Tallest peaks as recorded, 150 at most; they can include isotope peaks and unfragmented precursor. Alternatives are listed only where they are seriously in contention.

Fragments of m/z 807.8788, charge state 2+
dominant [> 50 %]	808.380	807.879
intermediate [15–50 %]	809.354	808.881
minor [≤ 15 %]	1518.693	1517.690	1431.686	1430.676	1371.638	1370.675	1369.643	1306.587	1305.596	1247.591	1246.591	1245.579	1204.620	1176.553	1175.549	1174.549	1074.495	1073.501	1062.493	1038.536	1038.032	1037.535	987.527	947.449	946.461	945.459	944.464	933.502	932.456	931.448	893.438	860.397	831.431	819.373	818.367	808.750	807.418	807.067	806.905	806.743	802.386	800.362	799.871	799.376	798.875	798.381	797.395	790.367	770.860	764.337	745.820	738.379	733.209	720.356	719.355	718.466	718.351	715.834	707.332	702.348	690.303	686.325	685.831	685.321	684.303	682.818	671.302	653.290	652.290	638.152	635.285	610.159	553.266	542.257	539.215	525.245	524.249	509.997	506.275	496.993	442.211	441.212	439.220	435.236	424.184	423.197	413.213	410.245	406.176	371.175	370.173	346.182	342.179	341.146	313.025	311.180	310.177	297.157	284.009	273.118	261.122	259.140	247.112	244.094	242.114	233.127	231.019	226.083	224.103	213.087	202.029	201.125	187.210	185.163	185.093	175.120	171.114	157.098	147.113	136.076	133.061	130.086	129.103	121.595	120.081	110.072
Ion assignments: y1 (147.113); y2 (310.177); y3 (439.220); y4 (553.266); y5 (684.303); y6 (797.395); y7 (944.464); y8 (1073.501); y9 (1174.549); y10 (1245.579); y12 (1430.676); y12²⁺ (715.834); y13 (1517.690); b2 (185.093); b3 (242.114); b4 (370.173); b5 (441.212); b6 (542.257); b7 (671.302); b8 (818.367); b9 (931.448); b10 (1062.493); b12 (1305.596); y1-H2O (129.103); y1-NH3 (130.086); y12-NH3²⁺ (707.332); b3-H2O (224.103); b5-H2O (423.197); b5-NH3 (424.184); b6-H2O (524.249); b7-H2O (653.290); b8-H2O (800.362); a2 (157.098); a4 (342.179); a5 (413.213); parent-H2O²⁺ (798.875); parent-NH3²⁺ (799.376); parent²⁺ (807.879); internal-NE-H2O (226.083); internal-NE (244.094); internal-SGQ (273.118); imm. F (120.081); imm. Y (136.076); y2 13C (311.180); b4 13C (371.175); b5 13C (442.211); parent-NH3²⁺ 13C (799.871); parent²⁺ 13C (808.380); parent²⁺ 13C2 (808.881); b8 13C (819.373); b9 13C (932.456); y9 13C (1175.549); y9 13C2 (1176.553); y10 13C (1246.591); y10 13C2 (1247.591); y12 13C (1431.686); y13 13C (1518.693)
Leading candidate: PSGQATEFIMNEYK
Assignment confidence: 99%
PTMs: none
Chemical formula: C71H107N17O24S
Precursor mass error: +2.2 ppm
Bond coverage: 13 of 13
Protein match: Cytoplasmic dynein 1 heavy chain 1 (DYNC1H1, Q14204)
Protein positions: 3592-3605
Protein's organism: Homo sapiens
Observed mass: 1613.743 Da
Residues the ladder does not order: none

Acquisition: Sampled organism(s): Homo sapiens. These are HCD spectra.